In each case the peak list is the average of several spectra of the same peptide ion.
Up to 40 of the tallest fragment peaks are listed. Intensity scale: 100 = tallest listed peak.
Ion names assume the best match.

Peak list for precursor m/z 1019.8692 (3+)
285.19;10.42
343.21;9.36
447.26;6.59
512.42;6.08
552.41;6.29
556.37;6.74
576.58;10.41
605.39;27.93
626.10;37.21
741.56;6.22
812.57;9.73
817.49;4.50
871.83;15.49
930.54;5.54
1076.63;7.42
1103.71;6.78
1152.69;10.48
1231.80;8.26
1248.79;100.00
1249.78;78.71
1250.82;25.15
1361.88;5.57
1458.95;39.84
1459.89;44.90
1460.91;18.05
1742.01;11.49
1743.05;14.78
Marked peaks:
1248.79: y_12
1249.78: y_12+i
1459.89: y_14+i
1458.95: y_14
605.39: b_5
871.83: y_16^2
1743.05: y_16+i
1742.01: y_16
285.19: y_5^2
576.58: y_11^2
812.57: y_8
1231.80: y_12-NH3
552.41: y_5-NH3
741.56: y_7
1361.88: y_13
Peptide: DFDNIVELELGAPWPLPPLEATATLAHK - 90%
Modified residues: none
Calculated monoisotopic mass: 3056.5859 Da

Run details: Biological source: Zea mays. Fragmentation mode: HCD. Expect fragment mass errors of up to 0.5 m/z.